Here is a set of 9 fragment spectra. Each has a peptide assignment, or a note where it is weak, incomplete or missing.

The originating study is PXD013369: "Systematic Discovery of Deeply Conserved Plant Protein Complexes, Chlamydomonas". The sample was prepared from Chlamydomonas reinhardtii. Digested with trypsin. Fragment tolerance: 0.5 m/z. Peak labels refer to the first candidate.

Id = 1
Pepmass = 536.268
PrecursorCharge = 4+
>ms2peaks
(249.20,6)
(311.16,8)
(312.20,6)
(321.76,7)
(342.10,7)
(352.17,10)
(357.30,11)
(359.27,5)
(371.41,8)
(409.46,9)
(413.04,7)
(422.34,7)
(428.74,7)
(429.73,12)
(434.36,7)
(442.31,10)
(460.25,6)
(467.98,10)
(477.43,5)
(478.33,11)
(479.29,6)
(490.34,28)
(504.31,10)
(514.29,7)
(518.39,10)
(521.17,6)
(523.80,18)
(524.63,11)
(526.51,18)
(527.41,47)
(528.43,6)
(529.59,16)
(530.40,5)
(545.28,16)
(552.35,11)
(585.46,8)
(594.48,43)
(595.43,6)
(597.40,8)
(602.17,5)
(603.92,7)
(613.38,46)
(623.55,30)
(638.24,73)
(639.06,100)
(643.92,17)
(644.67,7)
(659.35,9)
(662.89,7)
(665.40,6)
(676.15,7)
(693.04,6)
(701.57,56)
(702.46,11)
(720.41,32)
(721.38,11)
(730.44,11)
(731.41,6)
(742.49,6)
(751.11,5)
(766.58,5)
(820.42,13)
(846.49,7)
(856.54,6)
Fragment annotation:
594.48 → y_10++
643.92 → y_11++
429.73 → y_11+++
701.57 → y_12++
467.98 → y_12+++
751.11 → y_13++
357.30 → b_3+
545.28 → b_5+
371.41 → b_7++
478.33 → b_9++
442.31 → y_4-NH3+
Candidate: KLDGMPVDVDEREQANVAR
Chance of being right: 0.65
Precursor neutral mass: 2141.043 Da

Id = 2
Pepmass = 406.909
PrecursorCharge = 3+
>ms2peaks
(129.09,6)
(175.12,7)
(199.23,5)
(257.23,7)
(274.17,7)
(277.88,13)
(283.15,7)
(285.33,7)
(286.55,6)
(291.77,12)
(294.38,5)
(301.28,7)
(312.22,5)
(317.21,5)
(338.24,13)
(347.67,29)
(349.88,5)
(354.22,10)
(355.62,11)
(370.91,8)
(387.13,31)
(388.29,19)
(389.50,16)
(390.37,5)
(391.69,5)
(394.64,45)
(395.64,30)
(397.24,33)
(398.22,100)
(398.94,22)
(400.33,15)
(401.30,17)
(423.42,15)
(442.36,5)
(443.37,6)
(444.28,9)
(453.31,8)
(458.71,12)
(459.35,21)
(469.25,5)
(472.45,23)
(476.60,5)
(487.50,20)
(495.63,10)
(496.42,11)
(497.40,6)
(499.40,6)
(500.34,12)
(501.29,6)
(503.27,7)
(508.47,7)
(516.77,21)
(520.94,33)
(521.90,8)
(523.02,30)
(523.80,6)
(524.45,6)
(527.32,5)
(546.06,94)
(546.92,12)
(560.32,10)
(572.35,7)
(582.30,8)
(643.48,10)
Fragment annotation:
175.12 → y_1+
274.17 → y_2+
387.13 → y_3+
500.34 → y_4+
472.45 → y_8++
546.06 → y_9++
523.02 → b_9++
401.30 → precursor-H2O+++
Candidate: KFGKEEIIVR
Chance of being right: 0.95
Explained intensity: 23%; Backbone bonds with an ion: 6 of 9; Precursor neutral mass: 1217.705 Da

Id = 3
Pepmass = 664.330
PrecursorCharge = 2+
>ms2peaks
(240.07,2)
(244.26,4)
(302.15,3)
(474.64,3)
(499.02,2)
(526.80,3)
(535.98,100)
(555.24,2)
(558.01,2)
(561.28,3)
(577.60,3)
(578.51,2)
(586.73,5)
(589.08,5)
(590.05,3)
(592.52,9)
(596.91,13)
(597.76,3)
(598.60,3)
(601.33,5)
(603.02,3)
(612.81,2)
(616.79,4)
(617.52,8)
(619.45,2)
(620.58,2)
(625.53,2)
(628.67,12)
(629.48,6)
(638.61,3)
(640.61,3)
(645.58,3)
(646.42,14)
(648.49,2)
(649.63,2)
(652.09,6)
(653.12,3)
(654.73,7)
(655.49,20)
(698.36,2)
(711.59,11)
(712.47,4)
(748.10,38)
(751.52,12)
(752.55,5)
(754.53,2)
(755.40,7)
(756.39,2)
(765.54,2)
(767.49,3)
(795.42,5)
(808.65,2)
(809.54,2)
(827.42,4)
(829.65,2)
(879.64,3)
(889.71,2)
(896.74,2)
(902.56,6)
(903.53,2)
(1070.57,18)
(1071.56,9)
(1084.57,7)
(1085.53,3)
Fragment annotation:
244.26 → y_2+
561.28 → y_4+
698.36 → y_5+
755.40 → y_6+
902.56 → y_7+
1070.57 → y_9+
535.98 → y_9++
592.52 → y_10++
767.49 → b_8+
1084.57 → b_10+
655.49 → precursor-H2O++
756.39 → y_6+ iso1
903.53 → y_7+ iso1
1071.56 → y_9+ iso1
1085.53 → b_10+ iso1
Candidate: GSIPAFGHWMPK
Chance of being right: 0.95
Explained intensity: 45%; Backbone bonds with an ion: 7 of 11; Precursor neutral mass: 1326.645 Da

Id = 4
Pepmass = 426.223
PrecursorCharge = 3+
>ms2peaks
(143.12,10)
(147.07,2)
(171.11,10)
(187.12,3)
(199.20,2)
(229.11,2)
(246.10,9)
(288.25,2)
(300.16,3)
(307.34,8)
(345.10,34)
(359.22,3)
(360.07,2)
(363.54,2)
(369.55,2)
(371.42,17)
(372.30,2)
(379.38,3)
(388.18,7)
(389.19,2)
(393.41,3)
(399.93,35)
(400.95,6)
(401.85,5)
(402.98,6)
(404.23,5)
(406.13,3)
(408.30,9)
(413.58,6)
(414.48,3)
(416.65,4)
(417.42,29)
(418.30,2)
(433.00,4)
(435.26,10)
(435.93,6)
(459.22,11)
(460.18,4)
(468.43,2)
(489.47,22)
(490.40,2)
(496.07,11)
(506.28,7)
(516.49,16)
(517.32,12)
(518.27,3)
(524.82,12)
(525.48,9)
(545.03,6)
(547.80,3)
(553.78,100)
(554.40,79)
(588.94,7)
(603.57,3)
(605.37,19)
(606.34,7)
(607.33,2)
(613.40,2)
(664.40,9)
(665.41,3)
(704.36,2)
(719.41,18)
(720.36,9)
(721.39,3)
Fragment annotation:
359.22 → y_6++
489.47 → y_8++
553.78 → y_9++
171.11 → b_2+
300.16 → b_3+
345.10 → b_6++
143.12 → a_2+
Candidate: AVELFEDAARR
Chance of being right: 0.75
Precursor neutral mass: 1275.647 Da

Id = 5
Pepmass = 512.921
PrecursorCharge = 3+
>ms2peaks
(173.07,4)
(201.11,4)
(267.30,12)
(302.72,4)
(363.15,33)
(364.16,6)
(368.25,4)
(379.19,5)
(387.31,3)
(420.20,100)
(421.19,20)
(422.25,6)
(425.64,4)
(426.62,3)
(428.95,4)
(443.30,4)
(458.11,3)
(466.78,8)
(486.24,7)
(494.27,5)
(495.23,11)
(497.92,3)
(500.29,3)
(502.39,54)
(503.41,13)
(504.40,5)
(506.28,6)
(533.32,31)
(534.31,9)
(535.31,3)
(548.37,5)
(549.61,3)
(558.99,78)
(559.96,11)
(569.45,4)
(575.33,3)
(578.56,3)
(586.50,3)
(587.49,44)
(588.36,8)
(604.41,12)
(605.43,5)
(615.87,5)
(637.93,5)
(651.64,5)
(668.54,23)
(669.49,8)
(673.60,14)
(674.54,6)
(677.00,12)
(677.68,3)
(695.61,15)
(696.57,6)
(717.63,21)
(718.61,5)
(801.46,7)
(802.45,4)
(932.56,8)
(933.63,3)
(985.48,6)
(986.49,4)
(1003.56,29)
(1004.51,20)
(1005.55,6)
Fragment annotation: -
Candidate: no peptide assigned
Precursor neutral mass: 1535.741 Da

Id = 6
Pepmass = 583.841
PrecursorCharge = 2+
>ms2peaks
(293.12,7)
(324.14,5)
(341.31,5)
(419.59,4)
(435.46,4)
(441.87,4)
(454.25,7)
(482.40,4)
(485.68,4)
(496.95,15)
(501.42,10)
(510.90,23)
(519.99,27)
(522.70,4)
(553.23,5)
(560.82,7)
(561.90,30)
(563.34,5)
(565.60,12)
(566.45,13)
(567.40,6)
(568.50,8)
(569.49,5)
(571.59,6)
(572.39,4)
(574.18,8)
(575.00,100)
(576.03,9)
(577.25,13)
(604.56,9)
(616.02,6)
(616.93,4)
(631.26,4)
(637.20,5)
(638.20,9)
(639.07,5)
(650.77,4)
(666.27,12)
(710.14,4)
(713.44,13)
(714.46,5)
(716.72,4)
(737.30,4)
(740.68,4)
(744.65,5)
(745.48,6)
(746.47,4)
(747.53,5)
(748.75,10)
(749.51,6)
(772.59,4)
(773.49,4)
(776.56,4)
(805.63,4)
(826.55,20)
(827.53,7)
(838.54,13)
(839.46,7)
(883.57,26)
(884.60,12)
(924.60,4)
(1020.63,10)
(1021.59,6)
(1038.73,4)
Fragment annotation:
341.31 → y_3+
454.25 → y_4+
713.44 → b_6+
826.55 → b_7+
883.57 → b_8+
1020.63 → b_9+
510.90 → b_9++
324.14 → y_3-NH3+
575.00 → precursor-H2O++
714.46 → b_6+ iso1
827.53 → b_7+ iso1
884.60 → b_8+ iso1
1021.59 → b_9+ iso1
Candidate: RLC(cam)GLLIGHK
Chance of being right: 0.80
Precursor neutral mass: 1165.667 Da

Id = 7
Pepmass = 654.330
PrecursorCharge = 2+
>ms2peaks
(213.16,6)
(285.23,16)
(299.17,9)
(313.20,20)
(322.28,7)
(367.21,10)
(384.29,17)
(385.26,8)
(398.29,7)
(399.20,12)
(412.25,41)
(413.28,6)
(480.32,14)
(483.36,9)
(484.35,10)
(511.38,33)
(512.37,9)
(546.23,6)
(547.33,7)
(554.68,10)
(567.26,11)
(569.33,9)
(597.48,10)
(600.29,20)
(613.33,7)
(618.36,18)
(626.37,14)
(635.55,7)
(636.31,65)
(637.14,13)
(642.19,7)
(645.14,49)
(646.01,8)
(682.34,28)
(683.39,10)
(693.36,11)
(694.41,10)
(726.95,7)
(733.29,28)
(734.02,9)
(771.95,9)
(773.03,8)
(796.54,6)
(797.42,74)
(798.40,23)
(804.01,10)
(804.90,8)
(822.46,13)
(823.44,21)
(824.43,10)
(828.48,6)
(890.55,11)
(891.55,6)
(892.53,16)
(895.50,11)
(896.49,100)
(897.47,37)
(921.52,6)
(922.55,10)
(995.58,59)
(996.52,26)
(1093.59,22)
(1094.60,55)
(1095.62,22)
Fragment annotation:
626.37 → y_4+
796.54 → y_6+
895.50 → y_7+
1094.60 → y_10+
285.23 → b_3+
682.34 → b_8+
480.32 → y_3-H2O+
645.14 → precursor-H2O++
683.39 → b_8+ iso1
1095.62 → y_10+ iso1
Candidate: GRAAGVAVQC(cam)YR
Chance of being right: 0.40
Precursor neutral mass: 1306.645 Da

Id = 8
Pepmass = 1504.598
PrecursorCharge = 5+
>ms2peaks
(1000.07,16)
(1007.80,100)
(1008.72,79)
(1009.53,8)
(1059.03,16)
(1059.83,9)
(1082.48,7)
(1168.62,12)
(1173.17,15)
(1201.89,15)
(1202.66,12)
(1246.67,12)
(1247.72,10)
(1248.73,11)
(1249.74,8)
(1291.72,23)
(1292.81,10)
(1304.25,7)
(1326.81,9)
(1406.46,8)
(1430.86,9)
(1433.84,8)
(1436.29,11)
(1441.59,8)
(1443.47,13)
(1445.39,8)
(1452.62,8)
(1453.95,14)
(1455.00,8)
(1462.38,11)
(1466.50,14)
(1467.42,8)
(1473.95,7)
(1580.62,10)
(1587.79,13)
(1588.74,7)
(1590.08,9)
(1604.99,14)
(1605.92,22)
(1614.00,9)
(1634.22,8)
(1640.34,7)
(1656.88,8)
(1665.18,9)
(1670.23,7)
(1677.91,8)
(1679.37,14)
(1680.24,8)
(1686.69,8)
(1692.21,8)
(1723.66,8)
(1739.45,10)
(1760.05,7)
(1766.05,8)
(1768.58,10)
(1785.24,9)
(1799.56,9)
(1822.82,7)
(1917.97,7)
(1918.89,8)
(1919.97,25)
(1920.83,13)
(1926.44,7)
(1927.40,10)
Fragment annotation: -
Candidate: unassigned
Precursor neutral mass: 7517.954 Da

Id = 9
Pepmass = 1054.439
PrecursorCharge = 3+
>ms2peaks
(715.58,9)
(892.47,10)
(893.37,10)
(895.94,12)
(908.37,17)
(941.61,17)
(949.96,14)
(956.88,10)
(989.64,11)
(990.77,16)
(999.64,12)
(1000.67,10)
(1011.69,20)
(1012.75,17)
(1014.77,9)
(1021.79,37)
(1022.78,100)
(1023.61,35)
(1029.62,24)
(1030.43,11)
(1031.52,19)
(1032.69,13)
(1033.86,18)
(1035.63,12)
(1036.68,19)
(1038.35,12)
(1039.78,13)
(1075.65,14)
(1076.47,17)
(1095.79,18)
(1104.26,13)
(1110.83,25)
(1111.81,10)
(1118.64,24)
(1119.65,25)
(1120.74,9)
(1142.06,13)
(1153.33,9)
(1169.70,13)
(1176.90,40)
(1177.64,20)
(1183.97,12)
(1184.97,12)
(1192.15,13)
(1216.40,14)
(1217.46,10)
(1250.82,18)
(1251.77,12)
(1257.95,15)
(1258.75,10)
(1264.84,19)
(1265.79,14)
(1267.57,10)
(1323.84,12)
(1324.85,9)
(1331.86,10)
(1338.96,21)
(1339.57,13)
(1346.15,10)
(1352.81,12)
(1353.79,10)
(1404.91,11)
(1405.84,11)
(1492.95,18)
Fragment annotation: -
Candidate: not identified
Precursor neutral mass: 3160.295 Da